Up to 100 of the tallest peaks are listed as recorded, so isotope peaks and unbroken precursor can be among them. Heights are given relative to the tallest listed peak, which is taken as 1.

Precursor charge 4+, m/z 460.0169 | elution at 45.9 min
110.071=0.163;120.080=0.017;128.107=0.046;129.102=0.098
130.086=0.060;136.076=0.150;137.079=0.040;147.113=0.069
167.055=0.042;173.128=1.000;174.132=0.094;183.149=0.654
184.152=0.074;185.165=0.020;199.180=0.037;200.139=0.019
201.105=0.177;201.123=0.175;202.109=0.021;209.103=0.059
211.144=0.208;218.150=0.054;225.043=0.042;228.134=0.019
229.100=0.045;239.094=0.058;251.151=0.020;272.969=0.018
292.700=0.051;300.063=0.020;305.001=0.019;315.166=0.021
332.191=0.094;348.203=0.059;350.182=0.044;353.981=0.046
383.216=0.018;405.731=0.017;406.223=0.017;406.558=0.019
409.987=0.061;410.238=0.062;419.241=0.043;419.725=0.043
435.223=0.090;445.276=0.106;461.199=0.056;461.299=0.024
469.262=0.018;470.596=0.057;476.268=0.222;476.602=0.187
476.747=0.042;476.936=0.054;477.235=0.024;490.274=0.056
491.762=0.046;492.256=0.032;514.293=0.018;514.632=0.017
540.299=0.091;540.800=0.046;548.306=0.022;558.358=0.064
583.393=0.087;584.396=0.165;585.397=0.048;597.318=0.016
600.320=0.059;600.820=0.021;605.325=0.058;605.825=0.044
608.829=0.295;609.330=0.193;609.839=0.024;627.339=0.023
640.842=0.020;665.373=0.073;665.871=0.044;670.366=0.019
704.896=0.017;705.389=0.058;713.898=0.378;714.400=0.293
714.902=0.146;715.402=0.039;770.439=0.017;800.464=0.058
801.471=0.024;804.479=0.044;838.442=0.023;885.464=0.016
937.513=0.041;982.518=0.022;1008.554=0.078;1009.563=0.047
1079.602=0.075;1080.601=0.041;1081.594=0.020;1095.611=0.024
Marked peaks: 173.128 [a2+]; 183.149 [internal-LP-CO]; 713.898 [y13++]; 608.829 [y11++]; 714.400 [y13++ isotope]; 476.268 [y13+++]; 211.144 [internal-LP]; 609.330 [y11++ isotope]; 476.602 [y13+++ isotope]; 201.123 [b2+]; 110.071 [immonium H]; 714.902 [y13++ 2nd isotope]; 445.276 [y4+]; 129.102 [y1-H2O+]; 174.132 [a2+ isotope]; 332.191 [y3+]; 540.299 [y10++]; 1008.554 [y9+]; 1079.602 [y10+]; 184.152 [internal-LP-CO isotope]; 665.373 [y12++]; 147.113 [y1+]; 558.358 [y5+]; 410.238 [y15++++ isotope]; 409.987 [y15++++]; 130.086 [y1-NH3+]; 348.203 [internal-PLH]; 600.320 [y11-NH3++]; 209.103 [internal-HA]; 705.389 [y13-NH3++]; 800.464 [y7+]; 490.274 [internal-PLHAA]; 218.150 [y2+]; 476.936 [y13+++ 2nd isotope]; 1009.563 [y9+ isotope]; 540.800 [y10++ isotope]; 665.871 [y12++ isotope]; 419.241 [internal-PLHA]; 1080.601 [y10+ isotope]; 937.513 [y8+]; 715.402 [y13++ 3rd isotope]; 801.471 [y7+ isotope]; 627.339 [internal-PLHAAH]; 315.166 [y3-NH3+]; 600.820 [y11-NH3++ isotope]; 251.151 [internal-LH]; 406.558 [y11+++ isotope]; 228.134 [internal-LN]; 200.139 [y2-H2O+]; 469.262 [y8++]; 770.439 [y14++]; 406.223 [y11+++]
Rank 1: SLPLPLHAAHNQLLNAK (very high, 99%)
Molecular formula: C83H137N25O22
Theoretical neutral mass: 1836.0370 Da
From protein: Amyloid beta precursor protein binding family B member 1 (APBB1, O00213)
Location: 23-39
Neutral mass: 1836.038 Da
Order not fixed by the main ion series: S1-L2, N11-Q12

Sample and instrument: Species: Homo sapiens. For these spectra the fragmentation method was HCD.